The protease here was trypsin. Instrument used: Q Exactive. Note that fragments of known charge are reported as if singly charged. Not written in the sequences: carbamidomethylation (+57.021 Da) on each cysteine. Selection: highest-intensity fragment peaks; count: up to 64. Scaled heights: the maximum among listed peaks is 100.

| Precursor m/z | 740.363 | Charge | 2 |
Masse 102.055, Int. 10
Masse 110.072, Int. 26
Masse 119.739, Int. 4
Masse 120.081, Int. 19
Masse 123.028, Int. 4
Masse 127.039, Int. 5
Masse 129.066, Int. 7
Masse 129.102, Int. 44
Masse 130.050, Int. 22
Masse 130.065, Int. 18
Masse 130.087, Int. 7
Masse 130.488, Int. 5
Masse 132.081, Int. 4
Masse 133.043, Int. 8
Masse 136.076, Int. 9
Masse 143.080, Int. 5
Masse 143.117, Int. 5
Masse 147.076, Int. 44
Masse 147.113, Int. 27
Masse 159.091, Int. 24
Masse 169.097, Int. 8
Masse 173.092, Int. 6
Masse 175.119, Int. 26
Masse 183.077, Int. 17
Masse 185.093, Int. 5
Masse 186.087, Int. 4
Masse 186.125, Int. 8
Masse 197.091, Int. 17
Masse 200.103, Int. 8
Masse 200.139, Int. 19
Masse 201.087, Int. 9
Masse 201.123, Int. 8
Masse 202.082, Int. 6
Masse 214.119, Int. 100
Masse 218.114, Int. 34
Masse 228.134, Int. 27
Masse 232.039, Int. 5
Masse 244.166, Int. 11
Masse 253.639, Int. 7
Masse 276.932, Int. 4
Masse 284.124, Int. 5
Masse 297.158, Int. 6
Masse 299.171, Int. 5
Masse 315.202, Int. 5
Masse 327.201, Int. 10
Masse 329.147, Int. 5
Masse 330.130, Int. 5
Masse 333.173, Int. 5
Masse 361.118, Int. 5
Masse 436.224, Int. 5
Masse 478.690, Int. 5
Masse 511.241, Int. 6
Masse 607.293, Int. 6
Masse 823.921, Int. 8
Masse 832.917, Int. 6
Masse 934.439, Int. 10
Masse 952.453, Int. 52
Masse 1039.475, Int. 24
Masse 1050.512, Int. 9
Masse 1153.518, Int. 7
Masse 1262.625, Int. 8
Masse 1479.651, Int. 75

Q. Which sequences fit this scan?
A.
- VNLNSPSDHGLQAQ [0.99]

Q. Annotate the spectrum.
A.
ion	m/z
immonium H	110.072
y1-H2O	129.066
y1-NH3	130.050
y1	147.076
int(SP)	185.093
a2	186.125
b2-NH3	197.091
y2-H2O	200.103
int(NL-CO)	200.139
y2-NH3	201.087
int(NS)	202.082
b2	214.119
y2	218.114
int(NL)	228.134
int(GLQ)	299.171
b3	327.201
y3-NH3	329.147
b10(2+)	511.241
y9-H2O	934.439
y9	952.453
y10	1039.475
y11	1153.518
b12	1262.625